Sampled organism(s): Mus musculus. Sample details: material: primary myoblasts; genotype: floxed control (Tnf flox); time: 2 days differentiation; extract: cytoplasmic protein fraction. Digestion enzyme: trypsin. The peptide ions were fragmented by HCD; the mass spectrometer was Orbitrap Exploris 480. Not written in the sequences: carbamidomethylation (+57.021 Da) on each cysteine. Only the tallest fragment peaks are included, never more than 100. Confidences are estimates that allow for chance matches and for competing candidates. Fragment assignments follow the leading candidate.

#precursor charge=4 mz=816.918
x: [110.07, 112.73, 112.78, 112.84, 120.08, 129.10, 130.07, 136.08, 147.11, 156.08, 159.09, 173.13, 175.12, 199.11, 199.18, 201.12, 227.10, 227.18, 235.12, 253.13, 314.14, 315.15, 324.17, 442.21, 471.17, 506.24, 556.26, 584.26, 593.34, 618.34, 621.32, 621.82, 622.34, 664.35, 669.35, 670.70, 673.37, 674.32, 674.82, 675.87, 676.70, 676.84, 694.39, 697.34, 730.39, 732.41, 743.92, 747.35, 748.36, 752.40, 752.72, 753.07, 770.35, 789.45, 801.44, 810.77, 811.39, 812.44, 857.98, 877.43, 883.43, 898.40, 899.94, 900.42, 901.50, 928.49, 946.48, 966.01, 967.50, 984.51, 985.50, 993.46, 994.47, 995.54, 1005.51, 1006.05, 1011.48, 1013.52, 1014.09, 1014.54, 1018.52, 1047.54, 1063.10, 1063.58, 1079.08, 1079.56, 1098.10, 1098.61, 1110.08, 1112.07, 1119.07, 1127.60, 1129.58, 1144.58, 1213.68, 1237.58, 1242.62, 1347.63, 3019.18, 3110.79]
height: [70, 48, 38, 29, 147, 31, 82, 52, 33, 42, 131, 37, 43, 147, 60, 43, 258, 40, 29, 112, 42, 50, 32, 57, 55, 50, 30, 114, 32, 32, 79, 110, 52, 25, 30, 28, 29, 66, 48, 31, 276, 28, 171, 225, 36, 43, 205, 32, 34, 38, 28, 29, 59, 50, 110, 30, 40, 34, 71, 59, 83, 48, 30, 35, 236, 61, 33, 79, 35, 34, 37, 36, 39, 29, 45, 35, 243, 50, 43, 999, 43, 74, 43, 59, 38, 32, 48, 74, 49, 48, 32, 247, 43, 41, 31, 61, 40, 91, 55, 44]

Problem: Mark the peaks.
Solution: imm F (120.08) | imm W (159.09) | internal-SL-CO (173.13) | y(1) (175.12) | internal-PE-CO (199.11) | internal-SL (201.12) | internal-PE (227.10) | internal-PES (314.14) | internal-WQ (315.15) | internal-PEDE (471.17) | a(5) (556.26) | b(5) (584.26) | y(18)+++ (676.70) | y(12)++ (694.39) | b(6) (697.34) | y(13)++ (743.92) | y(6) (752.40) | y(14)++ (801.44) | y(15)++ (857.98) | b(7) (883.43) | y(16)++ (901.50) | y(17)++ (966.01) | b(8)-H2O (993.46) | b(8)-H2O isotope (994.47) | b(8) (1011.48) | y(18)++ (1014.54) | y(9) (1063.58) | y(20)-NH3++ (1119.07) | y(20)++ (1127.60) | b(10) (1237.58)

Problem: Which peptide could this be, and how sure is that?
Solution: IPEDEIWQPEPESLDVPARPITSTFLER (prob. 98%)

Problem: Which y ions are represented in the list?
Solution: y1, y6, y9, y12, y13, y14, y15, y16, y17, y18 and y20.